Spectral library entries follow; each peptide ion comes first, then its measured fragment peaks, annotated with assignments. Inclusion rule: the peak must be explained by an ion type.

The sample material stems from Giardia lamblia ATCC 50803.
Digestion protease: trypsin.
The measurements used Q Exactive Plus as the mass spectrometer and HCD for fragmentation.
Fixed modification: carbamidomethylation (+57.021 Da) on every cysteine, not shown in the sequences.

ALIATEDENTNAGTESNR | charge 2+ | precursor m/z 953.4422
[155.081, 60] int. AT-H2O
[157.133, 483] a2
[173.092, 120] int. AT
[175.119, 173] y1
[185.128, 1000] b2
[227.175, 45] int. LI
[231.098, 49] int. TE
[268.164, 106] int. IAT-H2O
[286.176, 107] int. IAT
[289.162, 138] y2
[298.212, 946] b3
[341.254, 81] a4
[346.124, 83] int. TED
[369.250, 275] b4
[376.194, 491] y3
[417.162, 83] int. ATED
[442.303, 45] a5
[452.287, 106] b5-H2O
[470.296, 96] b5
[475.168, 43] int. TEDE
[505.237, 313] y4
[581.328, 108] b6-H2O
[599.343, 59] b6
[606.287, 157] y5
[663.305, 869] y6
[714.364, 60] b7
[734.342, 495] y7
[760.810, 50] y14-NH3++
[795.841, 73] y15-H2O++
[796.331, 86] y15-NH3++
[825.396, 59] b8-H2O
[831.359, 46] y8-NH3
[848.385, 542] y8
[852.379, 107] y16-H2O++
[932.407, 43] y9-NH3
[949.433, 460] y9
[1045.464, 48] y10-H2O
[1046.448, 142] y10-NH3
[1058.494, 38] b10
[1063.474, 543] y10
[1174.502, 126] y11-H2O
[1175.502, 127] y11-NH3
[1192.519, 455] y11
[1290.521, 169] y12-NH3
[1307.544, 849] y12
[1418.576, 135] y13-H2O
[1419.572, 188] y13-NH3
[1436.590, 642] y13
[1519.637, 87] y14-H2O
[1520.616, 161] y14-NH3
[1537.634, 868] y14
[1590.666, 157] y15-H2O
[1591.656, 203] y15-NH3
[1608.673, 637] y15
[1721.769, 74] y16
Conf.: 99%

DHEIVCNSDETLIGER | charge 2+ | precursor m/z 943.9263
[175.119, 166] y1
[225.098, 93] a2
[253.093, 746] b2
[361.183, 238] y3
[364.125, 141] b3-H2O
[382.135, 1000] b3
[467.226, 95] a4
[477.209, 65] b4-H2O
[495.221, 512] b4
[566.295, 49] a5
[594.289, 278] b5
[754.319, 68] b6
[817.443, 147] y7
[886.416, 93] y15++
[932.467, 42] y8
[934.930, 133] prec-H2O++
[935.419, 131] prec-NH3++
[1019.502, 116] y9
[1133.542, 201] y10
[1276.560, 75] y11-NH3
[1293.575, 561] y11
[1392.643, 576] y12
[1505.728, 323] y13
[1526.670, 42] b13
[1616.760, 43] y14-H2O
[1634.774, 224] y14
Conf.: 90%